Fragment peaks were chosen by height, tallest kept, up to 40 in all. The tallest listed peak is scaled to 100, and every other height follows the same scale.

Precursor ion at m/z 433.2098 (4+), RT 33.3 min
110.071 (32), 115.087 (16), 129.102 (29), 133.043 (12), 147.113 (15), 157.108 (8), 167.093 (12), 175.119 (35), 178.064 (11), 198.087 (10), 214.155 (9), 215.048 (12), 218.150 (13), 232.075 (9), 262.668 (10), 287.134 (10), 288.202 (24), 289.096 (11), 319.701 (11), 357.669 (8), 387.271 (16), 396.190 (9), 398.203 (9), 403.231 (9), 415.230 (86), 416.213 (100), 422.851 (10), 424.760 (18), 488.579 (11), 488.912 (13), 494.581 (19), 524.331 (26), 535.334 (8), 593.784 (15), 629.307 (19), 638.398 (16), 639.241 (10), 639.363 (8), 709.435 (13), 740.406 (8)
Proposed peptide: AC(+57.02)QIAHDH(+57.02)TDHVIR (35%) / AC(+57.02)QIAH(+57.02)DHTDHVIR (35%) / AC(+57.02)QIAHD(+57.02)HTDHVIR (5%)
Localization is not certain.
Precursor neutral mass: 1728.810 Da
Labelled peaks under the best match: immonium H = 110.07, immonium C(cam) = 133.04, y1-H2O = 157.11, y1 = 175.12, b2 = 232.08, y4^2 = 262.67, y2 = 288.20, y3 = 387.27, y9^3 = 396.19, y4 = 524.33, y9^2 = 593.78, y10^2 = 629.31, y5 = 639.36, y6 = 740.41

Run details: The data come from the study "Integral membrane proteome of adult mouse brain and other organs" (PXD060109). Sample source (organism): Mus musculus. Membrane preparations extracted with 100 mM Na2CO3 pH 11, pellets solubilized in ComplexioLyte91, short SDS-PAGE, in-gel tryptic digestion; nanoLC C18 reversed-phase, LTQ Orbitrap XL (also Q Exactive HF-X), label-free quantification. Recorded for this sample: genotype: wild type; material: kidney; extract: integral membrane fraction (carbonate-extracted); time: adult. Cleaved with trypsin.